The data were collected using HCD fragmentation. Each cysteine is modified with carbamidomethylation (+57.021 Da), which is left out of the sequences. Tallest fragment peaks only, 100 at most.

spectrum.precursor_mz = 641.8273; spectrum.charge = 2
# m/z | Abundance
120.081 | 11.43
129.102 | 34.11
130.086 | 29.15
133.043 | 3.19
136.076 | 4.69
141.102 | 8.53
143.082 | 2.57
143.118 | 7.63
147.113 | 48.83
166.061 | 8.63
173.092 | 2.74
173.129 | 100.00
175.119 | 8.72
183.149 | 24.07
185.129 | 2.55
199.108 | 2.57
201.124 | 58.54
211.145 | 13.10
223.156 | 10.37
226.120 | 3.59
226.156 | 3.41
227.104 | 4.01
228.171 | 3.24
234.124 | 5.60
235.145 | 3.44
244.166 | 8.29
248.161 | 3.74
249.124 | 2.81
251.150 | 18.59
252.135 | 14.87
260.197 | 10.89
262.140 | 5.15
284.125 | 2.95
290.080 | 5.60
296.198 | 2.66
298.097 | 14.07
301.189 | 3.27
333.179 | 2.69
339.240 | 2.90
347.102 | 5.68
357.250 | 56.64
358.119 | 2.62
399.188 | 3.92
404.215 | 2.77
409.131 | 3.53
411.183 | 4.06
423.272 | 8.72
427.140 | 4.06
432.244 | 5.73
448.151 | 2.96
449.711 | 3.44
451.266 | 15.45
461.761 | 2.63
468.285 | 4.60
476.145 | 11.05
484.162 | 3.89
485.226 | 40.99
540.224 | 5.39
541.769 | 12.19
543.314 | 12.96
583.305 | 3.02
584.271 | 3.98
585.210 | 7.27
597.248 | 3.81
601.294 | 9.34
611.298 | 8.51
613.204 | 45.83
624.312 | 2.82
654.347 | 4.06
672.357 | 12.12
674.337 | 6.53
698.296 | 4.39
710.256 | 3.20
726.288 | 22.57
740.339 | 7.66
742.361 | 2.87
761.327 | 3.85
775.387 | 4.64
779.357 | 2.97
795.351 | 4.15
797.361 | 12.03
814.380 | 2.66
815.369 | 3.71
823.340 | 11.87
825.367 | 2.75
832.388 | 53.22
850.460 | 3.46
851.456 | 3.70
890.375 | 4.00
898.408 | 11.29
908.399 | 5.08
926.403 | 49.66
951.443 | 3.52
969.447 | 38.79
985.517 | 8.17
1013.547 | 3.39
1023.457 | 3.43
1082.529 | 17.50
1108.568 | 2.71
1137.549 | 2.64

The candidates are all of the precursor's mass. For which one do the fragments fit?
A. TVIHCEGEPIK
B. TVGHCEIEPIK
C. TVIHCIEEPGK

TVIHCEGEPIK, candidate A. Count the b and y ions that match: 18 for A, 10 for B and 11 for C.

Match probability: 0.99
Assigned peaks: 147.113 (y1), 260.197 (y2), 357.250 (y3), 543.314 (y5), 672.357 (y6), 832.388 (y7), 969.447 (y8), 485.226 (y8++), 1082.529 (y9), 541.769 (y9++), 201.124 (b2), 451.266 (b4), 611.298 (b5), 740.339 (b6), 797.361 (b7), 399.188 (b7++), 926.403 (b8), 1023.457 (b9), 129.102 (y1-H2O), 130.086 (y1-NH3), 339.240 (y3-H2O), 468.285 (y4-H2O), 654.347 (y6-H2O), 814.380 (y7-H2O), 951.443 (y8-H2O), 296.198 (b3-H2O), 779.357 (b7-H2O), 908.399 (b8-H2O), 173.129 (a2), 423.272 (a4), 583.305 (a5), 898.408 (a8), 183.149 (int. PI-CO), 199.108 (int. EP-CO), 211.145 (int. PI), 223.156 (int. IH-CO), 227.104 (int. EP), 251.150 (int. IH), 284.125 (int. GEP), 290.080 (int. CE), 298.097 (int. HC), 347.102 (int. CEG), 409.131 (int. HCE-H2O), 411.183 (int. IHC), 427.140 (int. HCE), 476.145 (int. CEGE), 484.162 (int. HCEG), 540.224 (int. IHCE), 133.043 (Imm-C(cam))